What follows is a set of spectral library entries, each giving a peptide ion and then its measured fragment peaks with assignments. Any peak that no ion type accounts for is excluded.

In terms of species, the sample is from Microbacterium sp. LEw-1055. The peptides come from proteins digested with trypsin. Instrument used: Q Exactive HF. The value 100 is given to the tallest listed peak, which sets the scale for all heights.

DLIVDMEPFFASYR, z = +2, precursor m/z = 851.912
175.119 12 y1
201.123 88 a2
229.119 100 b2
245.130 10 int. PF
328.187 11 int. IVD
342.203 31 b3
496.247 10 y4
887.444 62 y7
1262.550 15 y10
1361.620 14 y11
ID confidence: very strong, 99%